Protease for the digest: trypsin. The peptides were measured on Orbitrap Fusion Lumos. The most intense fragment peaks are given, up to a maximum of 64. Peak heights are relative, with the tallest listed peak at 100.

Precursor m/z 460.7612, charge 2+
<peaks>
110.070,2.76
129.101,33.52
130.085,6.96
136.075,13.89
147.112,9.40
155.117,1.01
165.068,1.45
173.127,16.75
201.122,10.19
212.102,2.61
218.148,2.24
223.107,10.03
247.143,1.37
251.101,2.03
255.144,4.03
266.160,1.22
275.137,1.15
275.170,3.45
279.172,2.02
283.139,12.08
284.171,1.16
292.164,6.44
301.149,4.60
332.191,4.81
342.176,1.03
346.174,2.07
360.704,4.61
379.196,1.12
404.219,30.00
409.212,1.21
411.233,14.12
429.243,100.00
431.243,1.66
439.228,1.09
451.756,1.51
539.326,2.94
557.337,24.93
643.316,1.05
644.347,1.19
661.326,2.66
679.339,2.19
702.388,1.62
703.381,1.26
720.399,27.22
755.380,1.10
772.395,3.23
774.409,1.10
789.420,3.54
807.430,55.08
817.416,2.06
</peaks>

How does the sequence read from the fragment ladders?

A neutral mass of 919.508 Da follows from the precursor at m/z 460.7612 with charge 2+.

In the y series, reading runs from the C-terminus and begins at water plus a proton (19.018):
y1 147.112: +128.094 = K
y2 218.148: +71.036 = A
y3 275.170: +57.022 = G
y4 332.191: +57.021 = G
y5 429.243: +97.052 = P
y6 557.337: +128.094 = K
y7 720.399: +163.062 = Y
y8 807.430: +87.031 = S
Remainder from the last y ion to MH+: 113.09 = L/I

b ladder, read from the N-terminal end, beginning with a proton (1.007):
b2 201.122: +200.115 = maybe L/I + S, or T + V; order not shown
b? 774.409: +573.287 = an unread stretch
From the final b ion to the whole peptide (MH+ minus water): 128.10 = K

Peptide: ISYKPGGAK | calculated mass: 919.513 Da. Telling L from I takes more than these masses.

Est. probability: 0.99
Fragment assignments:
y1	147.112
y2	218.148
y3	275.170
y4	332.191
y5	429.243
y6	557.337
y6 2+	279.172
y7	720.399
y7 2+	360.704
y8	807.430
y8 2+	404.219
b2	201.122
b8	774.409
y1-H2O	129.101
y1-NH3	130.085
y8-H2O	789.420
b3-H2O	346.174
b8-NH3 2+	379.196
a2	173.127
prec-H2O 2+	451.756
int. PGG	212.102
int. SY-CO	223.107
int. SY	251.101
int. PGGA	283.139
int. YK	292.164
imm Y	136.075